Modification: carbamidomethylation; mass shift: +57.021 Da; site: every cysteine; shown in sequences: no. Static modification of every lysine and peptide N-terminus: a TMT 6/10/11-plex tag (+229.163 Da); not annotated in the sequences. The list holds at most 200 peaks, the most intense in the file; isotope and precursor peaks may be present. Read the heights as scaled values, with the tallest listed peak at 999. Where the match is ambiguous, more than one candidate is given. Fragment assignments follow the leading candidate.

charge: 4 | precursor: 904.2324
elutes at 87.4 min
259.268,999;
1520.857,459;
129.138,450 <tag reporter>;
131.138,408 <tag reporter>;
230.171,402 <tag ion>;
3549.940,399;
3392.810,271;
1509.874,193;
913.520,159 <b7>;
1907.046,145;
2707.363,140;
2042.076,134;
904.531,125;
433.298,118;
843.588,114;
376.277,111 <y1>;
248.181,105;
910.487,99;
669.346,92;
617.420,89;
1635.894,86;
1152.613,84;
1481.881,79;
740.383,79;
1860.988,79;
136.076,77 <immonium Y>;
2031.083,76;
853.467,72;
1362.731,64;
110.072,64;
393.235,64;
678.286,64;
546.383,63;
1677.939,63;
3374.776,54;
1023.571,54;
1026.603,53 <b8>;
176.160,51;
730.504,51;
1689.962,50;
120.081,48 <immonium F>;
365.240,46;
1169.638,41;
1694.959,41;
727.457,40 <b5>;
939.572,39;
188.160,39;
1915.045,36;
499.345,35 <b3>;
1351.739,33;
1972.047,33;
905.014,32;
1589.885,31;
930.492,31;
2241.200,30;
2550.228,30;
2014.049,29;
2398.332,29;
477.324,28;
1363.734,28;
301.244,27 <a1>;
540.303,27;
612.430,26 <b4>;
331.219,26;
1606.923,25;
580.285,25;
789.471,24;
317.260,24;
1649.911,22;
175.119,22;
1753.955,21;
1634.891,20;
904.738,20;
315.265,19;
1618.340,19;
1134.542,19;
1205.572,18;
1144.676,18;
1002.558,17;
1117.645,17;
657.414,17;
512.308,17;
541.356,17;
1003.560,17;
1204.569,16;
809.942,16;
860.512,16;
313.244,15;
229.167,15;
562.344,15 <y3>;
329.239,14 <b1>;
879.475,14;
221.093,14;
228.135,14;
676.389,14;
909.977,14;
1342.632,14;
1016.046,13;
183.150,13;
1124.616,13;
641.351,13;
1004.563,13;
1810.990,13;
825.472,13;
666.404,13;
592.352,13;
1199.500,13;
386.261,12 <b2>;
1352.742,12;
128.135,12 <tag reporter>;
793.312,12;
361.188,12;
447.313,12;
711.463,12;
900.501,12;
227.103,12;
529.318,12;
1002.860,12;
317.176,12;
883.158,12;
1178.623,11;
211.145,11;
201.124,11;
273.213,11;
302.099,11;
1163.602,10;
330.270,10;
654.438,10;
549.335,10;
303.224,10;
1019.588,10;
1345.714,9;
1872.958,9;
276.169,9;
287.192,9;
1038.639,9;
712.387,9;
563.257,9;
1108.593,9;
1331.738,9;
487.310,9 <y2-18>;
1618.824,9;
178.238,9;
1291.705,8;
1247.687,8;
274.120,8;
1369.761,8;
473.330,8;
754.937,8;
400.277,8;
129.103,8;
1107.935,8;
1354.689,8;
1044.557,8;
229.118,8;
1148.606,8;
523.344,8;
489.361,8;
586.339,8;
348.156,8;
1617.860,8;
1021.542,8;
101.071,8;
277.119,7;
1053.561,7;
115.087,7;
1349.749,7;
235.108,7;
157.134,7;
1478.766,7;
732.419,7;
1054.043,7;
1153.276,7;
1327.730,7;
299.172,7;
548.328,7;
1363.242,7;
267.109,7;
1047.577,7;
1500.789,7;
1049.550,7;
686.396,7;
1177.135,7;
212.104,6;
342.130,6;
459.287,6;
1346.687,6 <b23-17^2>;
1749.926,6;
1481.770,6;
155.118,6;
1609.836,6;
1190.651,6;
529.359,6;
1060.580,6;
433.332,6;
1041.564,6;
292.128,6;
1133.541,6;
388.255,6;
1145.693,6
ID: VGLIDADIYGFSVPDM[Oxidation]M[Oxidation]GITVRPTIEGEK, 90%
Mods: oxidation on M16 and oxidation on M17 | Molecular formula: C155[13C]8H263N35[15N]2O50S2 | Calculated mass: 3612.8825 Da | Mass error: +5.0 ppm | Bonds covered: 9 of 28 | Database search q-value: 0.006 | Source protein: Iron-sulfur cluster carrier protein (salA, P50863) | Residues: 138-166 | Protein's organism: Bacillus subtilis | Observed mass: 3612.900 Da | Order not fixed by the main ion series: A6-D7, Y9-E26, G27-E28
Likely co-fragmented peptide: YFEALGLEKPM[Oxidation]PEDGYRGEDIIAIGK/4 at m/z 904.49, with y2 433.298, b2 540.303, y3 546.383, y4 617.420, b3 669.346, y5 730.504, b4 740.383, y6 843.588, b5 853.467, b6 910.487, b7 1023.571, y9 1144.676, b8 1152.613, b9 1509.874, y12 1520.857, b10 1606.923, y13 1635.894, b11 1753.955

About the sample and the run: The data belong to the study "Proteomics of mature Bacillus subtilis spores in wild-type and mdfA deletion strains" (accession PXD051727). The sample was taken from Bacillus subtilis PY79. Experimental condition: strain: PY79; material: mature spores; extract: high pH reversed-phase peptide fraction; fraction: 5. The proteins underwent trypsin digestion. Run on Orbitrap Fusion.